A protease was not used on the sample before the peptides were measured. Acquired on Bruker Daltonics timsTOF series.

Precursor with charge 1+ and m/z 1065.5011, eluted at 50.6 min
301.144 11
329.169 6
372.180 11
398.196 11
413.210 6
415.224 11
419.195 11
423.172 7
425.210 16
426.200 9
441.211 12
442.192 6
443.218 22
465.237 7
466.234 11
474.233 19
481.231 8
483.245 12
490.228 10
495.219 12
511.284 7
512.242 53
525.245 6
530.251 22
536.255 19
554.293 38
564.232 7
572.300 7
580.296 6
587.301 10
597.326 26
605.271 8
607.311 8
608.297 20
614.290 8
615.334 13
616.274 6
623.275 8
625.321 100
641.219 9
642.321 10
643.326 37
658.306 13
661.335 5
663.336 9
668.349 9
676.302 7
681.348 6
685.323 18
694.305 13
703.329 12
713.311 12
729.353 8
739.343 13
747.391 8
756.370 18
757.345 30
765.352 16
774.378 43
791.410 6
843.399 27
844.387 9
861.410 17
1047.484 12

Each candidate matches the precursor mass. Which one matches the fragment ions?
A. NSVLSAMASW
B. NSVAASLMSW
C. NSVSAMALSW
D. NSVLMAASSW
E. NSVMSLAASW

B fits best. Compare the matched b and y ions: 6 for A, 12 for B, 5 for C, 4 for D and 5 for E.

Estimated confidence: secure
Marked peaks:
- 423.172: y3+
- 536.255: y4+
- 623.275: y5+
- 694.305: y6+
- 765.352: y7+
- 301.144: b3+
- 372.180: b4+
- 443.218: b5+
- 530.251: b6+
- 643.326: b7+
- 774.378: b8+
- 861.410: b9+
- 605.271: y5-H2O+
- 676.302: y6-H2O+
- 425.210: b5-H2O+
- 426.200: b5-NH3+
- 512.242: b6-H2O+
- 625.321: b7-H2O+
- 756.370: b8-H2O+
- 757.345: b8-NH3+
- 843.399: b9-H2O+
- 844.387: b9-NH3+
- 415.224: a5+
- 615.334: a7+
- 1047.484: precursor-H2O+
- 419.195: int(SLMS)